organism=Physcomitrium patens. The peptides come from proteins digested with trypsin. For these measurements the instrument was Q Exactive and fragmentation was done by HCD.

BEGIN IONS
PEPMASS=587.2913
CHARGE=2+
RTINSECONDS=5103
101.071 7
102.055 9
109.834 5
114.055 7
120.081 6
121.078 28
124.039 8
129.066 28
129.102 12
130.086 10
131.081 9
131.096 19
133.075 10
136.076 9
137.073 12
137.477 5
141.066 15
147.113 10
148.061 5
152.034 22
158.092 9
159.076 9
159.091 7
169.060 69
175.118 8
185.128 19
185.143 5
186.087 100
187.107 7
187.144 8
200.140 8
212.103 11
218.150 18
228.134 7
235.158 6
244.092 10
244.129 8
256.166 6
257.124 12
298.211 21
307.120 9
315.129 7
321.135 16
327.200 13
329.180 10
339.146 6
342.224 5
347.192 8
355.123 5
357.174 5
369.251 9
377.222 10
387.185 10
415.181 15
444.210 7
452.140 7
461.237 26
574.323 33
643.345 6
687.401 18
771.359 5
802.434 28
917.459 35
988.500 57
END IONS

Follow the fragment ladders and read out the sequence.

A precursor at m/z 587.2913 with charge 2+ means a neutral mass of 1172.568 Da.

y series | from C-terminus | start H2O + H+ (19.018):
y1 147.113: +128.095 = K
y2 218.150: +71.037 = A
y3 347.192: +129.042 = E
y4 461.237: +114.045 = N
y5 574.323: +113.086 = L/I
y6 687.401: +113.078 = L/I
y7 802.434: +115.033 = D
y8 917.459: +115.025 = D
y9 988.500: +71.041 = A
Delta (MH+ - last y): 185.08 = a gap, perhaps A + N, or G + Q

We read the b series from the N-terminus, starting from a proton (1.007):
b2 186.087: +185.080 = a gap, perhaps A + N, or G + Q
b3 257.124: +71.037 = A

These singly charged ions give only part of the sequence: [185.080]ADDLLNEAK. Mass does not tell L from I, so L stands for either.

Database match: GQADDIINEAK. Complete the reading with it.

185.080: GQ, 185.080 by calculation
The peptide's calculated mass is 1172.567 Da.

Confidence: 0.99
Ion assignments: 186.087 b2; 169.060 b2-NH3; 988.500 y9; 917.459 y8; 574.323 y5; 802.434 y7; 461.237 y4; 218.150 y2; 687.401 y6; 415.181 int(ADDI); 257.124 b3; 129.102 y1-H2O; 147.113 y1; 329.180 y3-H2O; 244.092 int(NE); 130.086 y1-NH3; 102.055 imm E; 158.092 a2; 200.140 y2-H2O; 347.192 y3; 101.071 imm Q; 228.134 int(IN); 444.210 y4-NH3; 315.129 int(QAD); 355.123 b4-NH3; 357.174 int(INE)